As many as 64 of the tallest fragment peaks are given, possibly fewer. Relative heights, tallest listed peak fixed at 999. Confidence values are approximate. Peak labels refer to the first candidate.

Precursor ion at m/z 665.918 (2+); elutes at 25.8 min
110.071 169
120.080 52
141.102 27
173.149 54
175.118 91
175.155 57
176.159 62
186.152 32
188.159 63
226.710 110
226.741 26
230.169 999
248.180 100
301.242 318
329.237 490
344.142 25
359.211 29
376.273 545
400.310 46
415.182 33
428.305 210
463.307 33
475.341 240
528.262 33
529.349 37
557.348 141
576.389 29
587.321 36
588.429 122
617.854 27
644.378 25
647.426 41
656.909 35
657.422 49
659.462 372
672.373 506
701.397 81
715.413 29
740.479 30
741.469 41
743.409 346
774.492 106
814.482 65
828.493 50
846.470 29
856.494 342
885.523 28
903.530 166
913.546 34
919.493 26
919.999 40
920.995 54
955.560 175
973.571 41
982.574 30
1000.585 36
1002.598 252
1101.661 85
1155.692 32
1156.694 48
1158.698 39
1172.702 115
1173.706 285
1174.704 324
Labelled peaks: 376.273 [y1] | 475.341 [y2] | 588.429 [y3] | 659.462 [y4] | 774.492 [y5] | 903.530 [y6] | 1002.598 [y7] | 329.237 [b1] | 428.305 [b2] | 557.348 [b3] | 672.373 [b4] | 743.409 [b5] | 856.494 [b6] | 955.560 [b7] | 885.523 [y6-H2O] | 301.242 [a1] | 400.310 [a2] | 529.349 [a3] | 644.378 [a4] | 715.413 [a5] | 828.493 [a6] | 656.909 [prec-H2O^2] | 344.142 [int(VED)] | 415.182 [int(VEDA)] | 230.169 [intact tag] | 657.422 [prec-H2O^2 iso1]
Top candidate: [TMT6plex]-VVEDALVK[TMT6plex]
Est. probability: 0.99
Next best: none in contention
Mods: a TMT 6/10/11-plex tag on the N-terminus and a TMT 6/10/11-plex tag on K8; Calculated mass: 1329.8273 Da; Share of listed intensity explained: 69%; Bonds covered: 7 of 7; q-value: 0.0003; Precursor neutral mass: 1329.821 Da; Stretches of unproven order: none
Likely also present: [TMT6plex]-IETQLVSHNVALSK[TMT6plex] (3+), giving 463.307 [y2] | 576.389 [y3] | 647.426 [y4] | 701.397 [b4] | 814.482 [b5] | 913.546 [b6] | 1000.585 [b7]

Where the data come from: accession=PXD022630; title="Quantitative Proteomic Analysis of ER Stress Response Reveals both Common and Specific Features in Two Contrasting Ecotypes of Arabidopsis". organism=Arabidopsis thaliana. Sample details: material: whole seedlings. The peptides result from digestion with trypsin. Instrument: Q Exactive (fragmentation by HCD).